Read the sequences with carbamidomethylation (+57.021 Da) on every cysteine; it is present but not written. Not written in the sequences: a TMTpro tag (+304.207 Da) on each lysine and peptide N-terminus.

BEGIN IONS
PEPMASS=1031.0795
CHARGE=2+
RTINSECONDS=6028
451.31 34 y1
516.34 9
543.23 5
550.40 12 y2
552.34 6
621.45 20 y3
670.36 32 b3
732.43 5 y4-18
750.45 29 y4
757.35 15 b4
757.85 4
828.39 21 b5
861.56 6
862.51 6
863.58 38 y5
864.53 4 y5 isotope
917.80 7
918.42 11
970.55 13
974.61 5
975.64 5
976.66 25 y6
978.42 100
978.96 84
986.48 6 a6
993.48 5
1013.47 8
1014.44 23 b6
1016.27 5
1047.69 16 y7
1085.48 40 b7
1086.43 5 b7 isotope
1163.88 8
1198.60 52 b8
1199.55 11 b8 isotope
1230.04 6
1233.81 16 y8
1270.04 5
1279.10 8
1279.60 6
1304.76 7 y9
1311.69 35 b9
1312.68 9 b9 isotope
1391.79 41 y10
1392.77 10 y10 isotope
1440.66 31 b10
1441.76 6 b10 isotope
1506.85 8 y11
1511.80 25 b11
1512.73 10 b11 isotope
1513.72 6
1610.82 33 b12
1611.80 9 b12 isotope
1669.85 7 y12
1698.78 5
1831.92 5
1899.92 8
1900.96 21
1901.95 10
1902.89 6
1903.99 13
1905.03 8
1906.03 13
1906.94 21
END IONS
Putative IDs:
  SYDSAWAIIEAVK (confidence 99%)
Molecular formula: C83[13C]14H151N17[15N]4O27
Explained intensity: 60%
Protein match: Branched-chain amino acid ABC transporter, amino acid-binding protein (KY5_1964, A0A291Q5U5)
Location: 331-343
Species: Streptomyces formicae

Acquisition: Sample from Streptomyces formicae. Proteins were subjected to digestion with trypsin. The peptide ions were fragmented by CID; the mass spectrometer was Orbitrap Eclipse. Expect fragment mass errors of up to 0.5 m/z.